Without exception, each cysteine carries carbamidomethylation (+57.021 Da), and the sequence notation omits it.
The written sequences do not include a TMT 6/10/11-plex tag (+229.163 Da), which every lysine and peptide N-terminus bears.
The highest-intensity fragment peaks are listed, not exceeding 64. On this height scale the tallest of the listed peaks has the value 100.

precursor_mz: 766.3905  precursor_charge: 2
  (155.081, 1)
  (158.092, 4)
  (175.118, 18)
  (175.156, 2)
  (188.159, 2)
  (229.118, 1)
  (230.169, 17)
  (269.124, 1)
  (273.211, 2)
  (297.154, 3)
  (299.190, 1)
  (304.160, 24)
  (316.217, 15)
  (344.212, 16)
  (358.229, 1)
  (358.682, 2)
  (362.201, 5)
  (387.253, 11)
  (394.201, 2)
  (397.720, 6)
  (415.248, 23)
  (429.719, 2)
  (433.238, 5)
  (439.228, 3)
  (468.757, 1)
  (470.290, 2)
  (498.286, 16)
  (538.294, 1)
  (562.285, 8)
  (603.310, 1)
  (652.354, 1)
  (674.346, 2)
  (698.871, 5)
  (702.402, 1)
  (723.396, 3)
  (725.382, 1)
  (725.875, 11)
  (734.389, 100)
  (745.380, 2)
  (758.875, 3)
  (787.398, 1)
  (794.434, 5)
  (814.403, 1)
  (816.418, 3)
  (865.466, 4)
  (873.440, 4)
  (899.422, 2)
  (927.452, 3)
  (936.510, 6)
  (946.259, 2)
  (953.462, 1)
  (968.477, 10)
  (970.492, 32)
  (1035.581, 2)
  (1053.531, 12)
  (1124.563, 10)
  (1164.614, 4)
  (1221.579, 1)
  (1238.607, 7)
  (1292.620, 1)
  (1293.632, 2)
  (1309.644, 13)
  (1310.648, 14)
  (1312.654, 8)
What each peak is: 734.389 precursor-CH4SO^2+, 970.492 y10, 304.160 y2, 415.248 b2, 175.118 y1, 230.169 cleaved tag, 344.212 b1, 498.286 b3-CH4SO, 316.217 a1, 1053.531 y11-CH4SO, 387.253 a2, 1124.563 y12-CH4SO, 562.285 b3, 936.510 b9-CH4SO, 794.434 b7-CH4SO, 865.466 b8-CH4SO, 158.092 y1-NH3, 873.440 y9, 1164.614 b11-CH4SO, 297.154 int. PGAA, 816.418 y8, 723.396 b6-CH4SO, 439.228 int. PGAAAA, 745.380 y7, 674.346 y6, 1035.581 b10-CH4SO, 787.398 b6, 953.462 y10-NH3, 603.310 y5
Best match: NAM[Oxidation]PGAAAAVEER
Estimated confidence: secure, 99%
Elemental formula: C60[13C]4H107N18[15N]O22S
Calculated mass: 1530.7663 Da
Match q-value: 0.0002
Protein: cGMP-dependent protein kinase (CPKG1, Q695H0)
Residues whose order the peaks leave open: A9-E11

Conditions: Species of origin: Chlamydomonas reinhardtii. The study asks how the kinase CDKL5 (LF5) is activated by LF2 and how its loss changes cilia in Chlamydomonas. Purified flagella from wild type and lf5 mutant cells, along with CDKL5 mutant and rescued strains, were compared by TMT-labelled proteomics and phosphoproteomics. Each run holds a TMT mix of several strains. Cleaved with trypsin. Ion dissociation was performed by HCD.